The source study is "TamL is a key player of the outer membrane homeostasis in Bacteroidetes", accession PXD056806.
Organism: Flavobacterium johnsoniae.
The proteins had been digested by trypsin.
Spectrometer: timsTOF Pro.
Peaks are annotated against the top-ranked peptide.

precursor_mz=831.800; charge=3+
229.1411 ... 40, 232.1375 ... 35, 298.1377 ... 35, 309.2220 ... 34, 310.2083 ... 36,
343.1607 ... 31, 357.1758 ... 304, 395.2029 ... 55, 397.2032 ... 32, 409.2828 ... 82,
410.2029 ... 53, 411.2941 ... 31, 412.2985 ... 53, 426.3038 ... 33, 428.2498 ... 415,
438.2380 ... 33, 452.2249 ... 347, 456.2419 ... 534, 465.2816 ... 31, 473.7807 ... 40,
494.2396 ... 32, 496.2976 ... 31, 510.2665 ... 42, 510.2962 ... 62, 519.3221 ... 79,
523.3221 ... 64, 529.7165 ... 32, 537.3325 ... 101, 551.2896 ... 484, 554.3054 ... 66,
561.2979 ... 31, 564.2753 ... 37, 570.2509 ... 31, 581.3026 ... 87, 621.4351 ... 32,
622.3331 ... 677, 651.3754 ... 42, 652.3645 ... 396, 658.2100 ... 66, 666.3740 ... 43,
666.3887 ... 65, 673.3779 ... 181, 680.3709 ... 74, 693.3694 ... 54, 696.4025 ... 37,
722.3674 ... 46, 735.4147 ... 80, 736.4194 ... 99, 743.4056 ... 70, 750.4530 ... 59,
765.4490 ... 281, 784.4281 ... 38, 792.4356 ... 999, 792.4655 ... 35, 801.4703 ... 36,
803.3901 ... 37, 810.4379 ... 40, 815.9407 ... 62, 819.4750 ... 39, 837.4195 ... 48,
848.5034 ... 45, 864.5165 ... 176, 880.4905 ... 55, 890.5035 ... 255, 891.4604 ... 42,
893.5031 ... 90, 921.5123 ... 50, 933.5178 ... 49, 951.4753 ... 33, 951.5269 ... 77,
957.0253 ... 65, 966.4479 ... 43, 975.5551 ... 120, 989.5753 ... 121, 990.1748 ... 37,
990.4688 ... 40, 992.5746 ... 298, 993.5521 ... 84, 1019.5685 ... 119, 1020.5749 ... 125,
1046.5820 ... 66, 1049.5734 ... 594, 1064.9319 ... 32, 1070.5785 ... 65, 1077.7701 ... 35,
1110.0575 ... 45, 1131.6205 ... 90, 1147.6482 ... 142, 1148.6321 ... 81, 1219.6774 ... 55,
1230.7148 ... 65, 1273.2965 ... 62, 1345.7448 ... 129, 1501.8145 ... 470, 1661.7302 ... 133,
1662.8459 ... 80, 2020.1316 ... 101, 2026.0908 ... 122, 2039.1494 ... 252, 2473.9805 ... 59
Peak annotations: 232.1375 [y2]; 395.2029 [y3]; 452.2249 [y4]; 551.2896 [y5]; 622.3331 [y6]; 735.4147 [y7]; 792.4356 [y8]; 1049.5734 [y11]; 1148.6321 [y12]; 1219.6774 [y13]; 921.5123 [y19^2]; 1019.5685 [y21^2]; 357.1758 [b3]; 456.2419 [b4]; 652.3645 [b6]; 765.4490 [b7]; 864.5165 [b8]; 992.5746 [b9]; 1345.7448 [b13]; 1501.8145 [b15]; 1131.6205 [y12-NH3]; 2020.1316 [y21-H2O]; 438.2380 [b4-H2O]; 975.5551 [b9-NH3]; 428.2498 [a4]; 343.1607 [internal ENV]; 409.2828 [internal VPVI]; 510.2665 [internal PGQAVG]
Top candidate: LENVPVIVQPGQAVGTVGLAVGYGR (confidence 99%)
Mods: none | Formula: C112H185N31O33 | Calculated mass: 2492.3751 Da | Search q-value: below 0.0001 | Neutral mass: 2492.378 Da | Order taken from the database: L1-N3, P5-V6, P10-Q12, T16-V17, G24-R25